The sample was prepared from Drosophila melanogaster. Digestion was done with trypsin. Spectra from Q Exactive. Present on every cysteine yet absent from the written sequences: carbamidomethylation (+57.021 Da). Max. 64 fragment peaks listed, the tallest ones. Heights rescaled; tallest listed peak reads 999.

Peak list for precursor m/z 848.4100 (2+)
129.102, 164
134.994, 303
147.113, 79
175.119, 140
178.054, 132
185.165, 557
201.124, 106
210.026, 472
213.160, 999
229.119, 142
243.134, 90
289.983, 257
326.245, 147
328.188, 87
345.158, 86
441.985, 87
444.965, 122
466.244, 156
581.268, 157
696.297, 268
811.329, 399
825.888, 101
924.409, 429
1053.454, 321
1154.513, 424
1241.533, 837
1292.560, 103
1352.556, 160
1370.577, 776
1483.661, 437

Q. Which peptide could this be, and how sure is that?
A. VLIESTELN(+0.98)DDQYR - 99%

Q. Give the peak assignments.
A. 213.160 [b2+], 1241.533 [y10+], 1370.577 [y11+], 185.165 [a2+], 1483.661 [y12+], 924.409 [y7+], 811.329 [y6+], 1053.454 [y8+], 696.297 [y5+], 1352.556 [y11-H2O+], 581.268 [y4+], 466.244 [y3+], 326.245 [b3+], 229.119 [internal-LN(+0.98)], 175.119 [y1+], 201.124 [internal-LN(+0.98)-CO], 243.134 [internal-IE]

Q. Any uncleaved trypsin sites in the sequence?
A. It has none.

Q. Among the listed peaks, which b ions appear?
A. b2 and b3.

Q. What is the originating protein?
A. Isoform 11c of Myosin heavy chain, muscle (Mhc, P05661-11), residues 743 to 756.